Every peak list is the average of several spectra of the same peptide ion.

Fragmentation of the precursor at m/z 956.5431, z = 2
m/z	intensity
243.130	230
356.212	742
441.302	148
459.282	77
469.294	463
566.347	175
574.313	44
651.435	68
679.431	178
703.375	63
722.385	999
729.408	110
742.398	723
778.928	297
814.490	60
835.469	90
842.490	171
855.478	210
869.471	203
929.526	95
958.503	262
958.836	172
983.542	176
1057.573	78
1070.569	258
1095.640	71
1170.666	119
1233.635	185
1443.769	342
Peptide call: LEILPIYSQLPADLQAK
Confidence: 0.99
PTMs: none
Monoisotopic mass: 1911.0717 Da
Share of listed intensity explained: 87%
Stretches of unproven order: L1-E2, P11-A12, L14-K17
Assignments: 243.130 is b2; 356.212 is b3; 441.302 is a4; 459.282 is y4; 469.294 is b4; 566.347 is b5; 574.313 is y5; 651.435 is a6; 679.431 is b6; 722.385 is y13^2; 742.398 is y7; 778.928 is y14^2; 814.490 is a7; 835.469 is y15^2; 842.490 is b7; 855.478 is y8; 929.526 is b8; 983.542 is y9; 1057.573 is b9; 1070.569 is y10; 1170.666 is b10; 1233.635 is y11; 1443.769 is y13

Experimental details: Organism: Zea mays. Peptides were fragmented with CID.